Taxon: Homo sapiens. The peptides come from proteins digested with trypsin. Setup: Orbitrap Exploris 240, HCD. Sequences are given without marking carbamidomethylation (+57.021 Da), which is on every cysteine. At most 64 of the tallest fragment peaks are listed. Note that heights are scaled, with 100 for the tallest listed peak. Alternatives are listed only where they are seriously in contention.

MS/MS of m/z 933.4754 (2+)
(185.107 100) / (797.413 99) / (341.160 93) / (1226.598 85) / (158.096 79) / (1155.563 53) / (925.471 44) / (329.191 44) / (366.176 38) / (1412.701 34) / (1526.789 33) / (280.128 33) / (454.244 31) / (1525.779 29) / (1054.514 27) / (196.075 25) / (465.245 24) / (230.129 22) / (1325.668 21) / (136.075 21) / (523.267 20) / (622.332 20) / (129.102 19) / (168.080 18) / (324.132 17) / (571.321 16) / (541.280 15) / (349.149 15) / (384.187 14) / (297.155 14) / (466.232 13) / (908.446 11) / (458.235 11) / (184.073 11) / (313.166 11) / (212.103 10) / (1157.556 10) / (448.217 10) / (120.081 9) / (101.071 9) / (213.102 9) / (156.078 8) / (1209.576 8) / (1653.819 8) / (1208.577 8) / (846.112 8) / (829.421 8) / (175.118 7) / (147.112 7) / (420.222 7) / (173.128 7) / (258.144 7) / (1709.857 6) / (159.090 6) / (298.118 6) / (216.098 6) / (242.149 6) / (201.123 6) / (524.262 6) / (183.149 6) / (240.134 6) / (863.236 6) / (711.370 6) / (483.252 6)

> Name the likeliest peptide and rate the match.
[+26.0157]-WQLSVATEQPELEGPR - 85%

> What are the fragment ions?
ion	m/z
imm Q	101.07
imm W	159.09
int LS-CO	173.13
y_1	175.12
a_1	185.11
int LS	201.12
b_1	213.10
int SVA-H2O	240.13
int QL	242.15
int SVA	258.14
a_2	313.17
b_2-NH3	324.13
y_3	329.19
b_2	341.16
b_3	454.24
y_4	458.24
b_4-H2O	523.27
b_4	541.28
y_5	571.32
b_5-H2O	622.33
y_7	797.41
y_8-NH3	908.45
y_8	925.47
y_9	1054.51
y_10	1155.56
y_11-H2O	1208.58
y_11-NH3	1209.58
y_11	1226.60
y_12	1325.67
y_13	1412.70
y_14	1525.78
y_14 iso1	1526.79

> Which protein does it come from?
Nucleolar RNA helicase 2 (DDX21, Q9NR30), residues 703 to 718.

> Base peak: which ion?
Ion: a_1. m/z: 185.107. Corresponds to the first residue (W), charge 1+, minus CO.

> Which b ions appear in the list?
b1, b2, b3 and b4.

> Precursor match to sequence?
+2.3 ppm, based on a calculated m/z of 933.4732.